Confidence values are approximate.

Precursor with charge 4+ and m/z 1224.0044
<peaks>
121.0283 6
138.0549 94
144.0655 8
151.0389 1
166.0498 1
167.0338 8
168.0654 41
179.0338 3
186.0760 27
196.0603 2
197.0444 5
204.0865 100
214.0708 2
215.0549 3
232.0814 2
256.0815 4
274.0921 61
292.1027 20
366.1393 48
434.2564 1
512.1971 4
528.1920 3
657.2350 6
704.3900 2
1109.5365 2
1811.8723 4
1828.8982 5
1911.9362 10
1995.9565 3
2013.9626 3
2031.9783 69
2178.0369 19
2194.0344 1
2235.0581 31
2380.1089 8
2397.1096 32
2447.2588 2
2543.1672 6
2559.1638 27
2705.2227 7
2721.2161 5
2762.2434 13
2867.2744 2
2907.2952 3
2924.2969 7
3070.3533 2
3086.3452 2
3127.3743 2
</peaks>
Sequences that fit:
1) (tmtpro)-ENGVFEEISNSSGR with an N-glycan of about 3064 Da, composition not settled - high, 90%
Neutral mass: 4891.988 Da
Fragment ions:
HexNAc fragment oxonium 138.0549
HexNAc fragment oxonium 144.0655
HexNAc-2H2O oxonium 168.0654
HexNAc-H2O oxonium 186.0760
HexNAc oxonium 204.0865
NeuAc-H2O oxonium 274.0921
NeuAc oxonium 292.1027
HexHexNAc oxonium 366.1393
b1 434.2564
Hex2HexNAc oxonium 528.1920
HexHexNAcNeuAc oxonium 657.2350
b4 704.3900
b7 1109.5365
Y0 1828.8982
Y1 2031.9783
Y2 2235.0581
Y3 2397.1096
Y4 2559.1638
Y5 2721.2161

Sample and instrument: The analysed material came from Rattus norvegicus. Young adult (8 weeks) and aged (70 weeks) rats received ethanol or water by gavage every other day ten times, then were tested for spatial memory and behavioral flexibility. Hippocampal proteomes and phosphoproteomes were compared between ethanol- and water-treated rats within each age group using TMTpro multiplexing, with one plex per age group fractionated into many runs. Experimental condition: material: hippocampus; time: aged (70 weeks old at start); tmt mix: ethanol gavage and water gavage rats; fraction: 6. The digestion used trypsin. The mass spectrometer used for acquisition was Q Exactive HF.